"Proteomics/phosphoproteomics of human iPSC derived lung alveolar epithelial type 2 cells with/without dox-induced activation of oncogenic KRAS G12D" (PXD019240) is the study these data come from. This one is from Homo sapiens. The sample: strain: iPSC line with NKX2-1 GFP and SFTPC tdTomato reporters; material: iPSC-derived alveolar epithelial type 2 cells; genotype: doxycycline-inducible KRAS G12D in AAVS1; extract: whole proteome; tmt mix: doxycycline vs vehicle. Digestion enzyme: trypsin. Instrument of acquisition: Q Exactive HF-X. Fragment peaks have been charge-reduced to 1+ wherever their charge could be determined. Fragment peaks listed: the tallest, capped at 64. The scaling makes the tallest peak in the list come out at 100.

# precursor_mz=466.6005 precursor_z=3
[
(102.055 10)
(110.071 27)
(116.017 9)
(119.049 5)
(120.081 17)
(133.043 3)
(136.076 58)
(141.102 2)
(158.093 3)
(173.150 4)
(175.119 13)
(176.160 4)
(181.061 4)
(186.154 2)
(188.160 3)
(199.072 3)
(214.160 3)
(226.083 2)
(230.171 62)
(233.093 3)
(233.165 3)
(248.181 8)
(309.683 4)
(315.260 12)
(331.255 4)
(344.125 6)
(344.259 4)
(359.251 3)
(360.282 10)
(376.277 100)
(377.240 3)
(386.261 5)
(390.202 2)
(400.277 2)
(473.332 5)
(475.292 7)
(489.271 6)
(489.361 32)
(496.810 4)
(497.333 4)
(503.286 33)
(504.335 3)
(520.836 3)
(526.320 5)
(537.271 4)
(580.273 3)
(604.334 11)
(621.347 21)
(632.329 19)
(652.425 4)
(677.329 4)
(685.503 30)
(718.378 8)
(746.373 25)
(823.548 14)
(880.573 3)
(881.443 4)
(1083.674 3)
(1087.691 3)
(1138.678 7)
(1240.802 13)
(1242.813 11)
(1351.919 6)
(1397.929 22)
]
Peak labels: y1 376.277, y2 489.361, y3 652.425, b2 503.286, b3 632.329, b4 746.373, y1-NH3 359.251, a1 315.260, a2 475.292, a3 604.334, a4 718.378, E immonium 102.055, C(cam) immonium 133.043, Y immonium 136.076, whole tag 230.171
Ranking:
#1 [TMT6plex]-LC[Carbamidomethyl]ENYIK[TMT6plex]	high, 98%
PTMs: a TMT 6/10/11-plex tag on the N-terminus, carbamidomethylation on C2 and a TMT 6/10/11-plex tag on K7
Formula: C57[13C]8H106N12[15N]2O17S
Calculated monoisotopic mass: 1396.7790 Da
Bonds covered: 5 of 6
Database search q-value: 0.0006
Protein match: Protein unc-45 homolog A (UNC45A, Q9H3U1)
Position in protein: 394-400
Order not fixed by the main ion series: L1-C2